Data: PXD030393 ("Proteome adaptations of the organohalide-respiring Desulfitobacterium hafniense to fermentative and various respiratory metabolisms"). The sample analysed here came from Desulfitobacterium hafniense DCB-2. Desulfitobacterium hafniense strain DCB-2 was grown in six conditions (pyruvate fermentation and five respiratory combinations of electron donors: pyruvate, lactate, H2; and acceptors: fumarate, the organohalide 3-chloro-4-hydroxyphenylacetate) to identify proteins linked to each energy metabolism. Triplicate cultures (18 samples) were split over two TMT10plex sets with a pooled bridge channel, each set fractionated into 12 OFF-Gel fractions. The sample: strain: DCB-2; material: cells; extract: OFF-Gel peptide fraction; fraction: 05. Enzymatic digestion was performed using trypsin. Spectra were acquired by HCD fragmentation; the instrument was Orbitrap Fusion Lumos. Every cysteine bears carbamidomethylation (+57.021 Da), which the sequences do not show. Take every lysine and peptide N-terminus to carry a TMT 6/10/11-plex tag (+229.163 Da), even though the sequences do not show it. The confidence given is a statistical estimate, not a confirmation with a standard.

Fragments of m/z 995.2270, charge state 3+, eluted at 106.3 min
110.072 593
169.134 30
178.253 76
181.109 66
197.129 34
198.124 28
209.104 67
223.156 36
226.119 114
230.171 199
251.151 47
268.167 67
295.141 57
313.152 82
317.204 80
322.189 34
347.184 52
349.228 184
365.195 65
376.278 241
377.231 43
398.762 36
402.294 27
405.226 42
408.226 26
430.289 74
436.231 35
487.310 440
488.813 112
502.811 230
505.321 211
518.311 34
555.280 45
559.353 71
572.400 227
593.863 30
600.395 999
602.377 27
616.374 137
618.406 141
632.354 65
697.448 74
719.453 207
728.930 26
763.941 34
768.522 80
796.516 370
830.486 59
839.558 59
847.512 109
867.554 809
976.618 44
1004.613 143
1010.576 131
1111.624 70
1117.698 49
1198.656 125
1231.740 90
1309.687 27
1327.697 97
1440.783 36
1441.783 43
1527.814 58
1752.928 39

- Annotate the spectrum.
  376.28 (y1 +K) | 505.32 (y2 +E) | 618.41 (y3 +I) | 719.45 (y4 +T) | 847.51 (y5 +Q) | 1010.58 (y6 +Y) | 1111.62 (y7 +T) | 1198.66 (y8 +S) | 1327.70 (y9 +E) | 1440.78 (y10 +L) | 1527.81 (y11 +S) | 1752.93 (y13 +PQ) | 317.20 (b1 +S) | 430.29 (b2 +L) | 487.31 (b3 +G) | 600.40 (b4 +I) | 697.45 (b5 +P) | 796.52 (b6 +V) | 867.55 (b7 +A) | 1004.61 (b8 +H) | 502.81 (b8++) | 1117.70 (b9 +L) | 559.35 (b9++) | 1231.74 (b10 +N) | 616.37 (b10++) | 728.93 (b12++ +PQ) | 830.49 (y5-NH3) | 1309.69 (y9-H2O) | 763.94 (b13-NH3++) | 402.29 (a2) | 572.40 (a4) | 768.52 (a6) | 839.56 (a7) | 976.62 (a8) | 169.13 (internal PV-CO) | 181.11 (internal AH-CO) | 197.13 (internal PV) | 198.12 (internal PQ-CO) | 209.10 (internal AH) | 223.16 (internal HL-CO) | 226.12 (internal PQ) | 251.15 (internal HL) | 268.17 (internal GIP) | 295.14 (internal PQS-H2O) | 313.15 (internal PQS) | 322.19 (internal AHL) | 365.20 (internal HLN) | 405.23 (internal PVAH) | 436.23 (internal AHLN) | 518.31 (internal PVAHL) | 555.28 (internal PQSLE) | 632.35 (internal PVAHLN) | 110.07 (immonium H) | 230.17 (intact tag) | 1441.78 (y10 M+1)

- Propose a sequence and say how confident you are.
  * SLGIPVAHLNPQSLESTYQTIEK [99%]

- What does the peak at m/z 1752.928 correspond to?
  Peak at m/z 1752.928, assigned y13: the last 13 residues (PQSLESTYQTIEK), charge 1+.

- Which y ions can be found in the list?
  y1, y2, y3, y4, y5, y6, y7, y8, y9, y10, y11 and y13.

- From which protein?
  Periplasmic binding protein (Dhaf_3249, B8G1L5), residues 145 to 167.

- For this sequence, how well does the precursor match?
  +5.4 ppm, based on a calculated m/z of 995.2217.